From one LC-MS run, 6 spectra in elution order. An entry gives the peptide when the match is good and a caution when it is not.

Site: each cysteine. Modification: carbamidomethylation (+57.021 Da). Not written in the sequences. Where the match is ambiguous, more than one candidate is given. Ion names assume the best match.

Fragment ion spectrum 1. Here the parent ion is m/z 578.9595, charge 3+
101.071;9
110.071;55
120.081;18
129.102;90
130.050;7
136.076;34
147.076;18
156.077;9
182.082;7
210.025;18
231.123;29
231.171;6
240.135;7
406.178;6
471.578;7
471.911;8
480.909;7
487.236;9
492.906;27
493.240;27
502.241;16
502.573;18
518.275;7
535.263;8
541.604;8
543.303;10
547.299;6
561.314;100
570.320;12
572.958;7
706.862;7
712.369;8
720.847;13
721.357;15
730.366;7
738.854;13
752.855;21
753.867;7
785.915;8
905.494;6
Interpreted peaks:
| m/z | ion |
|---|---|
| 231.17 | y(2) |
| 730.37 | y(12)^2 |
| 752.86 | b(12)^2 |
| 406.18 | y(7)-NH3^2 |
| 721.36 | y(12)-H2O^2 |
| 572.96 | parent-H2O^3 |
| 110.07 | imm. H |
| 120.08 | imm. F |
Suggested sequence: KM(ox)LKDKFNECGHVL (60%)

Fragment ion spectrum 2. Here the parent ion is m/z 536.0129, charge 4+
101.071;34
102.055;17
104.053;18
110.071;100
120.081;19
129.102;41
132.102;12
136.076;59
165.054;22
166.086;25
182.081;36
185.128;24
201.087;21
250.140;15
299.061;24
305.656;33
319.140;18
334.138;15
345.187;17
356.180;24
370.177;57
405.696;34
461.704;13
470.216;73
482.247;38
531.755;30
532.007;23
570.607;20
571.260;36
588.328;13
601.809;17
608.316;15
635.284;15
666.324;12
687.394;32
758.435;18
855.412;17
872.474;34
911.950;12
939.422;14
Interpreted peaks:
| m/z | ion |
|---|---|
| 182.08 | y(1) |
| 319.14 | y(2) |
| 588.33 | y(4) |
| 687.39 | y(5) |
| 758.44 | y(6) |
| 872.47 | y(7) |
| 601.81 | y(10)^2 |
| 666.32 | y(11)^2 |
| 345.19 | b(3) |
| 482.25 | b(4) |
| 305.66 | b(5)^2 |
| 370.18 | b(6)^2 |
| 405.70 | b(7)^2 |
| 939.42 | b(8) |
| 470.22 | b(8)^2 |
| 571.26 | b(10)^2 |
| 635.28 | b(11)^2 |
| 855.41 | b(15)^2 |
| 570.61 | b(15)^3 |
| 911.95 | b(16)^2 |
| 461.70 | b(8)-NH3^2 |
| 531.76 | parent-NH3^4 |
| 201.09 | int(EA) |
| 101.07 | imm. Q |
| 102.06 | imm. E |
| 104.05 | imm. M |
| 110.07 | imm. H |
| 136.08 | imm. Y |
| 532.01 | parent-NH3^4 isotope |
Suggested sequence: TSRHQEAEMAQNAVRLHY (99%)

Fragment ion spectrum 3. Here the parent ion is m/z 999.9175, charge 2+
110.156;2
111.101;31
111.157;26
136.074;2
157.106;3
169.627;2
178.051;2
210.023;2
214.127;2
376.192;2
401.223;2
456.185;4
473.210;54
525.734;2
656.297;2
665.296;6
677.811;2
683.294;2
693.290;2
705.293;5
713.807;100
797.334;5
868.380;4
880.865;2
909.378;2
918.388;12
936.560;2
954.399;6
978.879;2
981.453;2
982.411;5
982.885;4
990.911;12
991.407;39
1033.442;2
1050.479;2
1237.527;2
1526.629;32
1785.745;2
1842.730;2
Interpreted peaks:
| m/z | ion |
|---|---|
| 1526.63 | y(15) |
| 1785.75 | y(18) |
| 1842.73 | y(19) |
| 214.13 | b(2) |
| 473.21 | b(5) |
| 693.29 | b(7) |
| 1050.48 | b(11) |
| 525.73 | b(11)^2 |
| 656.30 | b(14)^2 |
| 713.81 | b(15)^2 |
| 880.87 | b(18)^2 |
| 909.38 | b(19)^2 |
| 456.19 | b(5)-NH3 |
| 1033.44 | b(11)-NH3 |
| 1237.53 | b(13)-NH3 |
| 705.29 | b(15)-NH3^2 |
| 665.30 | a(7) |
| 990.91 | parent-H2O^2 |
| 991.41 | parent-NH3^2 |
| 136.07 | imm. Y |
Suggested sequence: RGGSDGYGSGRGFGDGYNGY (90%)

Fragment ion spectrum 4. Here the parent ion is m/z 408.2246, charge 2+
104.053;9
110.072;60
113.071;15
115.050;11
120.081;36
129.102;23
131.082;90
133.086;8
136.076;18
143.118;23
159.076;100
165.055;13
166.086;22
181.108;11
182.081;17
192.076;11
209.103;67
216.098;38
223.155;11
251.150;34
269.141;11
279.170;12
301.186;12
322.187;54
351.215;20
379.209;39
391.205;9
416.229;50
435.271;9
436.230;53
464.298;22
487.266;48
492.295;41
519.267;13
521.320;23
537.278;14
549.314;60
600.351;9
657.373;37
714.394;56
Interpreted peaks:
| m/z | ion |
|---|---|
| 166.09 | y(1) |
| 279.17 | y(2) |
| 416.23 | y(3) |
| 487.27 | y(4) |
| 600.35 | y(5) |
| 657.37 | y(6) |
| 714.39 | y(7) |
| 159.08 | b(2) |
| 216.10 | b(3) |
| 537.28 | b(6) |
| 269.14 | b(6)^2 |
| 519.27 | b(6)-H2O |
| 131.08 | a(2) |
| 115.05 | int(GG) |
| 181.11 | int(AH-CO) |
| 209.10 | int(AH) |
| 223.16 | int(HL-CO) |
| 251.15 | int(HL) |
| 322.19 | int(IAH) |
| 379.21 | int(GIAH) |
| 435.27 | int(IAHL) |
| 110.07 | imm. H |
| 120.08 | imm. F |
Suggested sequence: TGGIAHLF (99%)

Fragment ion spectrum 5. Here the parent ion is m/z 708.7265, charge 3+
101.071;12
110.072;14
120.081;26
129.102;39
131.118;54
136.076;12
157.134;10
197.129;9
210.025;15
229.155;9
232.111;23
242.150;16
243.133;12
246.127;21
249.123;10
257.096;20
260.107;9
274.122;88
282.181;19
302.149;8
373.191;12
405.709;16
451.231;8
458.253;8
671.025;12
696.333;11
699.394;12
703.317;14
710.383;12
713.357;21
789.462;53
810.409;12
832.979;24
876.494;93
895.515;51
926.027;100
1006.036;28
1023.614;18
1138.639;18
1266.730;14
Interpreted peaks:
| m/z | ion |
|---|---|
| 302.15 | y(2) |
| 458.25 | y(3) |
| 699.39 | y(5) |
| 895.52 | y(7) |
| 1023.61 | y(8) |
| 1138.64 | y(9) |
| 1266.73 | y(10) |
| 789.46 | y(13)^2 |
| 832.98 | y(14)^2 |
| 876.49 | y(15)^2 |
| 926.03 | y(16)^2 |
| 1006.04 | y(17)^2 |
| 274.12 | b(2) |
| 373.19 | b(3) |
| 246.13 | a(2) |
| 197.13 | int(PV) |
| 232.11 | int(CV-CO) |
| 242.15 | int(QI) |
| 260.11 | int(CV) |
| 101.07 | imm. Q |
Suggested sequence: LCVSSPTIKDKPVQIRPW (99%)

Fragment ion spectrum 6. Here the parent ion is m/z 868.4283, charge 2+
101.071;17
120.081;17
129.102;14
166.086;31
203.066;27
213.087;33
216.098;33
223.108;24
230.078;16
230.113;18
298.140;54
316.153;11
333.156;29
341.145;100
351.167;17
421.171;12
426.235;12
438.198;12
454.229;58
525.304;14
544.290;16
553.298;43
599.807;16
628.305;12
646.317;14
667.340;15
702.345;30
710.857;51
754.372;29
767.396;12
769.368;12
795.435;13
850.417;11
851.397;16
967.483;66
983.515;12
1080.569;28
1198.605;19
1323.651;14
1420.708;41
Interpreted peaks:
| m/z | ion |
|---|---|
| 166.09 | y(1) |
| 223.11 | y(2) |
| 351.17 | y(3) |
| 438.20 | y(4) |
| 754.37 | y(7) |
| 967.48 | y(9) |
| 1080.57 | y(10) |
| 1323.65 | y(12) |
| 1420.71 | y(13) |
| 710.86 | y(13)^2 |
| 767.40 | y(14)^2 |
| 203.07 | b(2) |
| 316.15 | b(3) |
| 769.37 | b(7) |
| 333.16 | y(3)-H2O |
| 421.17 | y(4)-NH3 |
| 851.40 | y(8)-NH3 |
| 702.35 | y(13)-NH3^2 |
| 298.14 | b(3)-H2O |
| 213.09 | int(PD) |
| 216.10 | int(SQ) |
| 341.15 | int(PDQ) |
| 454.23 | int(LPDQ) |
| 553.30 | int(PDQLV) |
| 667.34 | int(PDQLVN) |
| 101.07 | imm. Q |
| 120.08 | imm. F |
Suggested sequence: DSLPDQLVNKSTSQGF (99%)

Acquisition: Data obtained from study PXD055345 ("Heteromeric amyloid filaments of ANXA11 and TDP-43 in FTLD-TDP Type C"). Organism(s): Homo sapiens. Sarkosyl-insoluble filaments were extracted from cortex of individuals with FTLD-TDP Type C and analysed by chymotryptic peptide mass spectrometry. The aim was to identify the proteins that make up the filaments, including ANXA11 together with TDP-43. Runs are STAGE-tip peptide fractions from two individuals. The sample: material: prefrontal cortex, sarkosyl-insoluble filament extract; clinical group: FTLD-TDP type C; extract: sarkosyl-insoluble, chymotrypsin digest; fraction: 3. Digest: chymotrypsin. The instrument was Q Exactive Plus, and the fragmentation method was HCD.